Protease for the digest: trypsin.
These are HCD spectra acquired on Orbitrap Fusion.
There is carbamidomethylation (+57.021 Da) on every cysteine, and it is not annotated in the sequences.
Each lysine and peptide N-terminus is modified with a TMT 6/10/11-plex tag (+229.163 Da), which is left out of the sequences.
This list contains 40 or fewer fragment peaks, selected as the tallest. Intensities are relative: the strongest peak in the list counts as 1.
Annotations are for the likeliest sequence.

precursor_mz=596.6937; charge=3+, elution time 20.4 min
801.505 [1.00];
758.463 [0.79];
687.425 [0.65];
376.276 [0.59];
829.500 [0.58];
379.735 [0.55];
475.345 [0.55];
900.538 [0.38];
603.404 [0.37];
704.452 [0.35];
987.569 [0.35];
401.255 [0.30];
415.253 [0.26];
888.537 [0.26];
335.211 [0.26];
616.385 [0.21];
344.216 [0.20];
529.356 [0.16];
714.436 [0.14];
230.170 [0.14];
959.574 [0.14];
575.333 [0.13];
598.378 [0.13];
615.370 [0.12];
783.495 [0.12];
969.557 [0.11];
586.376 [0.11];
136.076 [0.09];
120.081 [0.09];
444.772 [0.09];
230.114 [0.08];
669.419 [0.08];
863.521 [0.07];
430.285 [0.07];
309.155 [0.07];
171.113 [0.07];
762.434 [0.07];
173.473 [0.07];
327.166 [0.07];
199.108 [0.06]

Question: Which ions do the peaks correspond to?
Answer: 376.28 y1 +K; 475.35 y2 +V; 603.40 y3 +Q; 704.45 y4 +T; 801.51 y5 +P; 401.26 y5++; 888.54 y6 +S; 444.77 y6++; 959.57 y7 +A; 430.29 b2 +SI; 529.36 b3 +V; 616.39 b4 +S; 687.43 b5 +A; 758.46 b6 +A; 829.50 b7 +A; 900.54 b8 +A; 987.57 b9 +S; 586.38 y3-NH3; 344.22 y4-NH3++; 783.50 y5-H2O; 598.38 b4-H2O; 669.42 b5-H2O; 969.56 b9-H2O; 171.11 PT-CO internal; 199.11 PT internal; 230.11 TQ internal; 309.16 PTQ-H2O internal; 327.17 PTQ internal; 230.17 whole tag

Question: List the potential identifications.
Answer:
1. SIVSAAAASPTQVK: 99%

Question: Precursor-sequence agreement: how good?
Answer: We calculate m/z 596.6926, so the error is +1.9 ppm.

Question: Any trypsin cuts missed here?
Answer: No missed cleavages.

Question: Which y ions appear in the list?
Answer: y1, y2, y3, y4, y5, y6 and y7.

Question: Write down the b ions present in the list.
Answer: b2, b3, b4, b5, b6, b7, b8 and b9.